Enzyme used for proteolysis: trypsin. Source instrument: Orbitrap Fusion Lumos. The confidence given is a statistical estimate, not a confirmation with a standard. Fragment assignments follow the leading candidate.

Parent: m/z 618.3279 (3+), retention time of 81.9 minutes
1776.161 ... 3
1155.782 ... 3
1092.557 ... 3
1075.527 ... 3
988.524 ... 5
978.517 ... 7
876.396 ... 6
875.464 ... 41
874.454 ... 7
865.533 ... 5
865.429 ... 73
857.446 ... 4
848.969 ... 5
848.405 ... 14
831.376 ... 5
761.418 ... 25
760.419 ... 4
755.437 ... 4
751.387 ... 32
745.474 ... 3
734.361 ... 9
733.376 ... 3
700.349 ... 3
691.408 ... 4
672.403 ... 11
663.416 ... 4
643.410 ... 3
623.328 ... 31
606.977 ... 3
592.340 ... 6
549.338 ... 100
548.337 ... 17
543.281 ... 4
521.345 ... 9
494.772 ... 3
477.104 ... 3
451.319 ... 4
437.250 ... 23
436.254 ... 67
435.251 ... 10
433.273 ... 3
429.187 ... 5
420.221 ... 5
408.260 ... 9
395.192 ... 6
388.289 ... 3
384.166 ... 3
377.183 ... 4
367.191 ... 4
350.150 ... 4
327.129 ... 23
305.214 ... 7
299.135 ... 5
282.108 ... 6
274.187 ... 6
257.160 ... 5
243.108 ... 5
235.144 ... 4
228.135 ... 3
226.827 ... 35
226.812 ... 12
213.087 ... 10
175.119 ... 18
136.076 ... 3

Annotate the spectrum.
175.119 (y1 +R); 274.187 (y2 +V); 437.250 (y3 +Y); 623.328 (y4 +W); 751.387 (y5 +Q); 865.429 (y6 +N); 978.517 (y7 +I); 1092.557 (y8 +N); 436.254 (b1 +[TMTpro]-M); 549.338 (b2 +L); 761.418 (b4 +PD); 875.464 (b5 +N); 257.160 (y2-NH3); 420.221 (y3-NH3); 734.361 (y5-NH3); 848.405 (y6-NH3); 1075.527 (y8-NH3); 857.446 (b5-H2O); 408.260 (a1); 521.345 (a2); 213.087 (internal PD); 228.135 (internal NI); 243.108 (internal NQ); 327.129 (internal PDN); 350.150 (internal WY); 429.187 (internal NQW); 136.076 (imm Y); 305.214 (cleaved tag)

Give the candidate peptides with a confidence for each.
[TMTpro]-MLPDNINQWYVR
Match confidence: 0.99
Could also be: nothing close

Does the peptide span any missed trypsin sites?
The peptide contains none.

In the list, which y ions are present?
y1, y2, y3, y4, y5, y6, y7 and y8.